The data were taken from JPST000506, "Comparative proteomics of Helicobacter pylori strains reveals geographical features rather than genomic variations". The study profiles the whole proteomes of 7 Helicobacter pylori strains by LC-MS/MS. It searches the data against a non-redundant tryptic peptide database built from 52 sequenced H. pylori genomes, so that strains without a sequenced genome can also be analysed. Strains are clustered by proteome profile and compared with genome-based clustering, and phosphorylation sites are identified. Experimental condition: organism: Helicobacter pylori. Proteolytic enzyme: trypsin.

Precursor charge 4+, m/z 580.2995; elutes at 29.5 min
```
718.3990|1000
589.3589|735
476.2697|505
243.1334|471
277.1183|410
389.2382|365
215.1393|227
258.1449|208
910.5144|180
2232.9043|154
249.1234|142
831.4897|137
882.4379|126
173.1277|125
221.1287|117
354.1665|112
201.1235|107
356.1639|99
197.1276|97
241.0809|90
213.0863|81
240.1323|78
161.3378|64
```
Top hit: KISEAHSEFSLEEIELSLEK
Probability: 90%
Mass error: -0.0 ppm | Matched intensity: 83% | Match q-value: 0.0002 | Source protein: Polyribonucleotide nucleotidyltransferase (pnp, O25812) | Measured neutral mass: 2317.169 Da
Ions assigned:
389.2382	y3
476.2697	y4
589.3589	y5
718.3990	y6
831.4897	y7
882.4379	b8
258.1449	y2-H2O
221.1287	b4-NH3++
173.1277	int IS-CO
201.1235	int IS
215.1393	int LE-CO
243.1334	int LE
249.1234	int EF-CO
277.1183	int EF